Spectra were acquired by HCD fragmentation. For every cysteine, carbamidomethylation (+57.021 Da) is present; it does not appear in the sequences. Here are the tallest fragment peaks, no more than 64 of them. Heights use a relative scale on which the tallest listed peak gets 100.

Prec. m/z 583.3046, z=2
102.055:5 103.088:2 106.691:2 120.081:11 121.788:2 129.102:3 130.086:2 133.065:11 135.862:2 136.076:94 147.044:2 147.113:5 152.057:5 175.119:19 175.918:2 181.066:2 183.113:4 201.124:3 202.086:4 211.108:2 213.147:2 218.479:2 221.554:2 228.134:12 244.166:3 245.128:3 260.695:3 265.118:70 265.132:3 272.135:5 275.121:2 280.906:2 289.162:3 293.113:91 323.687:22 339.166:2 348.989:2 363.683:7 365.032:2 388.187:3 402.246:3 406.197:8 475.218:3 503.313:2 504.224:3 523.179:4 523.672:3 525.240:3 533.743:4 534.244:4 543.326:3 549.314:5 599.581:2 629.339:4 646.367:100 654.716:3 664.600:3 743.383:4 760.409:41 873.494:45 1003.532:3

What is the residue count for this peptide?
Peptide length = 9 residues.

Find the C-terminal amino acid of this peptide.
Arginine [R].

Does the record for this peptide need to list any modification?
The answer is no.

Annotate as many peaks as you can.
175.119 [y1], 289.162 [y2], 402.246 [y3], 549.314 [y4], 646.367 [y5], 323.687 [y5^2], 760.409 [y6], 873.494 [y7], 293.113 [b2], 406.197 [b3], 272.135 [y2-NH3], 629.339 [y5-NH3], 743.383 [y6-NH3], 388.187 [b3-H2O], 265.118 [a2], 228.134 [int LN], 245.128 [int PF], 102.055 [immonium E], 120.081 [immonium F], 136.076 [immonium Y]

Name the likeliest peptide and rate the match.
YELNPFINR, very high, 99%

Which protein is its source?
Matrix Gla protein (MGP, P08493), residues 29 to 37.

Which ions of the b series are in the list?
b2 and b3.